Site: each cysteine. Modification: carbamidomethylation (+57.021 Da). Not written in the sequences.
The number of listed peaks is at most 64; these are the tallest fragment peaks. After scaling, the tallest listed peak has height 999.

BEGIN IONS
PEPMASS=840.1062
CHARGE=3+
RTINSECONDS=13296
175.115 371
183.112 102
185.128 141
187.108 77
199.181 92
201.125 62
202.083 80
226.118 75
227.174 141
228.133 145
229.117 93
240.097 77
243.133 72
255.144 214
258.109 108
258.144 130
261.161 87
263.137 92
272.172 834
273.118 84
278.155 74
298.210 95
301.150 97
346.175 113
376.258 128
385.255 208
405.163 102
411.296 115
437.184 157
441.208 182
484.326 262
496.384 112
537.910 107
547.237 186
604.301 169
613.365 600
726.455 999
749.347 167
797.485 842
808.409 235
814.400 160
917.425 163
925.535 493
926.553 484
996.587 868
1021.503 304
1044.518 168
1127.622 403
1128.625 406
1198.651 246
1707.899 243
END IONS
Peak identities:
| m/z | ion |
|---|---|
| 272.172 | y2 |
| 385.255 | y3 |
| 484.326 | y4 |
| 613.365 | y5 |
| 726.455 | y6 |
| 797.485 | y7 |
| 925.535 | y8 |
| 996.587 | y9 |
| 1127.622 | y10 |
| 1198.651 | y11 |
| 187.108 | b2 |
| 301.150 | b3 |
| 814.400 | b8 |
| 1044.518 | b10 |
| 255.144 | y2-NH3 |
| 441.208 | b5-H2O |
| 185.128 | int. LA |
| 201.125 | int. EV-CO |
| 202.083 | int. NS |
| 228.133 | int. VQ |
| 229.117 | int. EV |
| 243.133 | int. LE |
| 258.144 | int. SAV |
| 263.137 | int. VY |
| 273.118 | int. NSA |
| 1128.625 | y10 iso1 |
Interpretation: SVNSAVQQMVYLAMAQALEVIPR (confidence 0.99)
Mods: none
Monoisotopic mass: 2517.3084 Da
Error: -4.6 ppm
Cleavages seen: 14 of 22
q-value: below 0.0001
Taxon: Schistosoma mansoni
Order not shown by the fragments: S1-V2, S4-Q8, M9-V10, Y11-L12, P22-R23

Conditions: The analysed material came from Schistosoma mansoni. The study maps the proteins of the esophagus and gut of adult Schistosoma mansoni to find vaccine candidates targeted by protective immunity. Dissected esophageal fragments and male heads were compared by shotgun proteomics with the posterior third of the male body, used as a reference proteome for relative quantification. Sample conditions: material: male posterior third (back end); time: adult, 45 days after mouse infection; sex: male. Cleaved with trypsin.